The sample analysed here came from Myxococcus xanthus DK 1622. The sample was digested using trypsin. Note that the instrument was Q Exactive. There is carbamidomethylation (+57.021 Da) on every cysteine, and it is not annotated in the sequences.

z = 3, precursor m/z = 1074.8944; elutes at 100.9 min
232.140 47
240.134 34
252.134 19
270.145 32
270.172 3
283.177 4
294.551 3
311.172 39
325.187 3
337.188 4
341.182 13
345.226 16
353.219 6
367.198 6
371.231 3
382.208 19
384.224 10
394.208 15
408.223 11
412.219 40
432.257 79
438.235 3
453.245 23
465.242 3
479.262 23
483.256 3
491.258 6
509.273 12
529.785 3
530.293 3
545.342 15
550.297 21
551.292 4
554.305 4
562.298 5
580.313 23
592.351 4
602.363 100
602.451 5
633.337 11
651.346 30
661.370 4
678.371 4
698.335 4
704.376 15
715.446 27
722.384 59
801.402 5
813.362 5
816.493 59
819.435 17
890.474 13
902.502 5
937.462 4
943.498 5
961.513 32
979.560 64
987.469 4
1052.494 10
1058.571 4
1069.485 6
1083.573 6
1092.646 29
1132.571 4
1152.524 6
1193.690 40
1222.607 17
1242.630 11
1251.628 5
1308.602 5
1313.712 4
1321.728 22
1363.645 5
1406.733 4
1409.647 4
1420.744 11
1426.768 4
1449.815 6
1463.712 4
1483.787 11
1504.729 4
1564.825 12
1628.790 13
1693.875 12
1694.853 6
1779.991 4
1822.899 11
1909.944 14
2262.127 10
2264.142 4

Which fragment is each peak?
ion	m/z
y2 +GR	232.140
y3 +I	345.226
y4 +S	432.257
y5 +L	545.342
y6 +G	602.363
y7 +L	715.446
y8 +T	816.493
y9 +Y	979.560
y10 +L	1092.646
y11 +T	1193.690
y12^2 +Q	661.370
y13 +Q	1449.815
y14 +D	1564.825
y15 +E	1693.875
y16 +E	1822.899
y17 +S	1909.944
b3 +AAP	240.134
b4 +A	311.172
b5 +T	412.219
b6 +P	509.273
b7 +A	580.313
b8 +A	651.346
b9 +A	722.384
b10 +P	819.435
b11 +A	890.474
b12 +A	961.513
b13 +P	1058.571
b16 +AAL	1313.712
y24-NH3^2	1242.630
b5-H2O	394.208
b6-H2O	491.258
b7-H2O	562.298
b8-H2O	633.337
b9-H2O	704.376
b12-H2O	943.498
a4	283.177
a5	384.224
int(PAT-H2O)	252.134
int(PAT)	270.145
int(PAAP)	337.188
int(APAT)	341.182
int(PAAL)	353.219
int(PATP)	367.198
int(LGLS)	371.231
int(PAAAP)	408.223
int(PATPA)	438.235
int(PAAAPA)	479.262

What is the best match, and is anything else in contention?
AAPATPAAAPAAPAALSEEDQQTLYTLGLSIGR (prob. 99%)

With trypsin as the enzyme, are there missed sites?
Count: 0.

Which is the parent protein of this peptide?
Peptidyl-prolyl cis-trans isomerase (MXAN_3584, Q1D6E9), residues 38 to 70.

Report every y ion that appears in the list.
y2, y3, y4, y5, y6, y7, y8, y9, y10, y11, y12, y13, y14, y15, y16 and y17.

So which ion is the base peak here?
Identity of m/z 602.363: y6 - the last 6 residues (GLSIGR), charge 1+.